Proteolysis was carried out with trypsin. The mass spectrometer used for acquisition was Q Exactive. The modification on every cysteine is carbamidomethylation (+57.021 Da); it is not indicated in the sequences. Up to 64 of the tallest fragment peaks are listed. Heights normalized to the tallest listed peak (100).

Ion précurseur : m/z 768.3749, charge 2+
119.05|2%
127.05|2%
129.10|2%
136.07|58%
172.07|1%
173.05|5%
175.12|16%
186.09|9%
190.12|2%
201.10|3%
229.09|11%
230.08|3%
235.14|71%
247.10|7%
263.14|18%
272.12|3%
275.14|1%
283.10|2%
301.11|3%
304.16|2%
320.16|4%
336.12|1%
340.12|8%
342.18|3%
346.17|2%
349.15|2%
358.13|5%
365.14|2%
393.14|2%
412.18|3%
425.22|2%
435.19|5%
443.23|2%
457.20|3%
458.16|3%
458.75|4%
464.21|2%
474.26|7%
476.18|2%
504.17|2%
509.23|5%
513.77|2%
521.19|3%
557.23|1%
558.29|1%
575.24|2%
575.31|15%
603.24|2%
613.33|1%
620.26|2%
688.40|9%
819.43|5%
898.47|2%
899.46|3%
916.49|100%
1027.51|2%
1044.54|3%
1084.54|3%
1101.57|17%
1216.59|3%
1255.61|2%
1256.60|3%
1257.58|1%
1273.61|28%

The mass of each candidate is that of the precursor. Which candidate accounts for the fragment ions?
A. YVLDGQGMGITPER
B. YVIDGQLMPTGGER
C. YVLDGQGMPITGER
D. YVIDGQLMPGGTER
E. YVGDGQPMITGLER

Answer: E

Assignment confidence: confident, 99%
Ion assignments:
y8	916.49
a2	235.14
immonium Y	136.07
y12	1273.61
b2	263.14
y10	1101.57
y1	175.12
y5	575.31
int. GQ	186.09
y6	688.40
y4	474.26
y7	819.43
b4	435.19
int. GD	173.05
int. GDGQ	358.13
y8²⁺	458.75
b3	320.16
y8-NH3	899.46
y11	1216.59
y12-NH3	1256.60
int. PMI	342.18
y9	1044.54
int. GDG	230.08
int. DGQ	301.11
int. VGD	272.12
y10-NH3	1084.54
y2	304.16
y9-NH3	1027.51
y8-H2O	898.47
y9-H2O²⁺	513.77
y12-H2O	1255.61
b6-NH3	603.24
b6	620.26
int. PMIT	443.23
int. PMITGL	613.33